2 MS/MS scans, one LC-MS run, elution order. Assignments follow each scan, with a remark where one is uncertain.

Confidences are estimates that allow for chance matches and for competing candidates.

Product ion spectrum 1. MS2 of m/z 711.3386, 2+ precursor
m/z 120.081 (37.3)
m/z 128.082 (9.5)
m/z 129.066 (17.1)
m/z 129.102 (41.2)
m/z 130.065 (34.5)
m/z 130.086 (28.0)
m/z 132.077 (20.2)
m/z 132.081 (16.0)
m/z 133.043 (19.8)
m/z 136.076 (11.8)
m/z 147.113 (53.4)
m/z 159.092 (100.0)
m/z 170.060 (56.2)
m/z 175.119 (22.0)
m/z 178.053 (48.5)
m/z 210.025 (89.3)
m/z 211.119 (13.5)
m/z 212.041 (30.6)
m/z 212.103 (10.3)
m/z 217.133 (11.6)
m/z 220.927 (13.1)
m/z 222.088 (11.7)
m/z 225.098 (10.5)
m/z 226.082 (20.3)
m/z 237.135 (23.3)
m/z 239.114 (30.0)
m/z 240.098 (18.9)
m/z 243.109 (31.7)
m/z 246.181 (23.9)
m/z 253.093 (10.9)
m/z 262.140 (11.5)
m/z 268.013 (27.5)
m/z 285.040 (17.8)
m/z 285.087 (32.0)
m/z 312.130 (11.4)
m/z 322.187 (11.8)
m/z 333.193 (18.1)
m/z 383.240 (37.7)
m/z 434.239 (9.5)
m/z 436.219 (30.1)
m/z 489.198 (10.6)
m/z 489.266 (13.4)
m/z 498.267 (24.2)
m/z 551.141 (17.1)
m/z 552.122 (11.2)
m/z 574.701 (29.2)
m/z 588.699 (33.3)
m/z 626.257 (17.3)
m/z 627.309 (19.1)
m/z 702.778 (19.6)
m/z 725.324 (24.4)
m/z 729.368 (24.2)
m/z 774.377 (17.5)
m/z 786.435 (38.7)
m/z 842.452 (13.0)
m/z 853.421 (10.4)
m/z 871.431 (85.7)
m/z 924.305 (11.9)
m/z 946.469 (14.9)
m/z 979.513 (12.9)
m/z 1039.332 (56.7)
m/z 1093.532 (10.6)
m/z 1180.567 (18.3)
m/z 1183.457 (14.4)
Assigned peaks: -
Ranking: unassigned

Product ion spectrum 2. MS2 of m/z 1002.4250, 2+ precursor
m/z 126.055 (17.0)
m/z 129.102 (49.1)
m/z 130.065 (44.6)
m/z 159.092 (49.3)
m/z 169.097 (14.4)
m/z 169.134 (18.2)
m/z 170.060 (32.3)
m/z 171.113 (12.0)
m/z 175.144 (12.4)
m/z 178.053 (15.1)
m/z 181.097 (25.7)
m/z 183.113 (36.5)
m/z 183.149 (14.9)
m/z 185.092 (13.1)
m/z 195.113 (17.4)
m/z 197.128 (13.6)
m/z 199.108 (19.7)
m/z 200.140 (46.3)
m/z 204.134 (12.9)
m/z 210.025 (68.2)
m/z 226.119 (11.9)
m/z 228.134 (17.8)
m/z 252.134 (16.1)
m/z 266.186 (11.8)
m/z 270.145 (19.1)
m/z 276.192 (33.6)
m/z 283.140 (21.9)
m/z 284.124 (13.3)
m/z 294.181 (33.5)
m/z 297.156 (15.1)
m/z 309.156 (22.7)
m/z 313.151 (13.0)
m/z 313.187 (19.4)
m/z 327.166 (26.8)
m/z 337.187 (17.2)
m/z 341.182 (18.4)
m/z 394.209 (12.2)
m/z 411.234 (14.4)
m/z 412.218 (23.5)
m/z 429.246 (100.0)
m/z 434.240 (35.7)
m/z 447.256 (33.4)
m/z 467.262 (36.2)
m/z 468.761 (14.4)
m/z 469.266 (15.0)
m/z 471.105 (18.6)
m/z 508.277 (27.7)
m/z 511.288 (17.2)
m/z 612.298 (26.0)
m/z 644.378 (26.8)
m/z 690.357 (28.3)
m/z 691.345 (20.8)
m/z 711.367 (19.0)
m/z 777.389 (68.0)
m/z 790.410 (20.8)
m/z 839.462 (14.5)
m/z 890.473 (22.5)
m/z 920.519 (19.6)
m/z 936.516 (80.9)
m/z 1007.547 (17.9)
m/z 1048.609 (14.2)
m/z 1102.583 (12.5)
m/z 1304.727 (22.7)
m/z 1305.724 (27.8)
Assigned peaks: -
Ranking: unknown

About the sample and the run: This one is from Homo sapiens. The sample: material: oocyte (single cell); time: germinal vesicle stage; treatment: none (immature). The protease here was trypsin. MS2 spectra: HCD, acquired on Q Exactive HF.